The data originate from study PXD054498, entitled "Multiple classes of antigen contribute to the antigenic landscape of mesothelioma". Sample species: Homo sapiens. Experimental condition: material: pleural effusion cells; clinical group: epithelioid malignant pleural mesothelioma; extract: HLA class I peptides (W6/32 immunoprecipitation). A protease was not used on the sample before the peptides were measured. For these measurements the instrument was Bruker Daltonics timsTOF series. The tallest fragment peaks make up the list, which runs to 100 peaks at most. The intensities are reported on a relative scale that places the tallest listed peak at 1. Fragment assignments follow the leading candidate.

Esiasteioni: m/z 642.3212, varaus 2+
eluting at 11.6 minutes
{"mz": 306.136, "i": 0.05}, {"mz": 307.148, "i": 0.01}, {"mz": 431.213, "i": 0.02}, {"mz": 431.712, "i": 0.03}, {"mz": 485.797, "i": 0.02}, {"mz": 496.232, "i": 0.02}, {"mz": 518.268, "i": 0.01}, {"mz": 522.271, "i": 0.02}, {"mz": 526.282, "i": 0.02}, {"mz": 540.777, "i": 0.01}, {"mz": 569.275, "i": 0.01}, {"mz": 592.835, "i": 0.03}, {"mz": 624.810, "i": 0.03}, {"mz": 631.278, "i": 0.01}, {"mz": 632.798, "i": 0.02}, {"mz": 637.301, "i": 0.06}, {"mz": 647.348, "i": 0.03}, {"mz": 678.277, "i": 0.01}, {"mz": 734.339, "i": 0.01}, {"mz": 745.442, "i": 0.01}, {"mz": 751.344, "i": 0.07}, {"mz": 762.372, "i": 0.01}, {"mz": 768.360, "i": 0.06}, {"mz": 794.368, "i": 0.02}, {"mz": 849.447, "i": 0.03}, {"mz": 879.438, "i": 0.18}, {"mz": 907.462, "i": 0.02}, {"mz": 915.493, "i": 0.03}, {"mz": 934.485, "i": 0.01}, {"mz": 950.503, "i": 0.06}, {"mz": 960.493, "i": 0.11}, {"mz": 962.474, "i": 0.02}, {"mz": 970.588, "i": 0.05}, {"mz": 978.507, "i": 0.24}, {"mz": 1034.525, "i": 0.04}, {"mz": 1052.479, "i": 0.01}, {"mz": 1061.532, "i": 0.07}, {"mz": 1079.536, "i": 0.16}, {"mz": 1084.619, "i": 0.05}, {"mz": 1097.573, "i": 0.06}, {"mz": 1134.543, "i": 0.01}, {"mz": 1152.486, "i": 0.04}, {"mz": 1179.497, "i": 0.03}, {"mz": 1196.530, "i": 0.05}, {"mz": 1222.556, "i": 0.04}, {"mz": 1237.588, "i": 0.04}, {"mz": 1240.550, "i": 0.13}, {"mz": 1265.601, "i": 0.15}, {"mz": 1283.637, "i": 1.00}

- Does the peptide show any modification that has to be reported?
  No.

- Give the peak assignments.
  1283.637 is parent, 978.507 is b8, 879.438 is b7, 960.493 is b8-H2O, 1061.532 is b9-H2O, 751.344 is b6, 950.503 is a8, 637.301 is b5, 647.348 is y5, 431.712 is b7-NH3^2, 431.213 is b7-H2O^2, 522.271 is b4, 762.372 is y6

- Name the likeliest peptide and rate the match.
  EVRHDNKVTW (confidence 99%)

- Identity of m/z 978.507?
  m/z: 978.507 | Ion: b8 | Description: the first 8 residues (EVRHDNKV), charge 1+

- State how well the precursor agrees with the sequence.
  The calculated m/z equals 642.3282; accordingly, the error equals -10.9 ppm.